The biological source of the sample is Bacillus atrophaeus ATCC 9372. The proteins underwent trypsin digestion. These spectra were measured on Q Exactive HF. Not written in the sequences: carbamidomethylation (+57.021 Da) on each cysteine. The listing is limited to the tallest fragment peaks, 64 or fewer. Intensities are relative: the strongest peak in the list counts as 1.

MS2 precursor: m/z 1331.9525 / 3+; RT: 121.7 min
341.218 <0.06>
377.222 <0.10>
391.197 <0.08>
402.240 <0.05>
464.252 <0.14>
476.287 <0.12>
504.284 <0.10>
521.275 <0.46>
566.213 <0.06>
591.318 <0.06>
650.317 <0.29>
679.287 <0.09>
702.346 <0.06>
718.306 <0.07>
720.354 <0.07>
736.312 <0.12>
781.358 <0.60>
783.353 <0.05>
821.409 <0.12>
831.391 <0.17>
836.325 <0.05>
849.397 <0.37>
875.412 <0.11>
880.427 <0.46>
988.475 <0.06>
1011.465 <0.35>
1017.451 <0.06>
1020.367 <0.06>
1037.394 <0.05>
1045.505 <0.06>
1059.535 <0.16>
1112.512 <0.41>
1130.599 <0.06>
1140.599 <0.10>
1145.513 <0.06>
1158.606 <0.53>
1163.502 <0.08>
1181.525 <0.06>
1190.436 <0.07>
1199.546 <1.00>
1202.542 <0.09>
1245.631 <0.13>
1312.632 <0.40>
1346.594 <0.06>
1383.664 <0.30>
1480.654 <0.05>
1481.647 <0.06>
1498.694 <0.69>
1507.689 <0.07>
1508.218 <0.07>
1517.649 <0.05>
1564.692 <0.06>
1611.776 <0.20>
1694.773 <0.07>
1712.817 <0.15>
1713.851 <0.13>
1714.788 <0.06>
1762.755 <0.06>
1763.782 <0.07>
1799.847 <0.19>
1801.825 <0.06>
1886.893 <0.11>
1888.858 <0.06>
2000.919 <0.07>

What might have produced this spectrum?
1) GILGYSEEPLVSGDYNGNQNSSTIDALSTMVMEGSMVK (prob. 0.99)

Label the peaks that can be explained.
341.218: b4 | 377.222: y3 | 464.252: y4 | 476.287: a5 | 504.284: b5 | 521.275: y5 | 591.318: b6 | 650.317: y6 | 702.346: b7-H2O | 720.354: b7 | 781.358: y7 | 831.391: b8-H2O | 849.397: b8 | 880.427: y8 | 1011.465: y9 | 1059.535: b10 | 1112.512: y10 | 1140.599: b11-H2O | 1158.606: b11 | 1181.525: y11-H2O | 1199.546: y11 | 1245.631: b12 | 1312.632: y12 | 1346.594: y25++ | 1383.664: y13 | 1498.694: y14 | 1611.776: y15 | 1694.773: b16 | 1712.817: y16 | 1799.847: y17 | 1886.893: y18 | 2000.919: y19

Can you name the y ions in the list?
y3, y4, y5, y6, y7, y8, y9, y10, y11, y12, y13, y14, y15, y16, y17, y18, y19 and y25.

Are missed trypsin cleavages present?
Zero missed sites.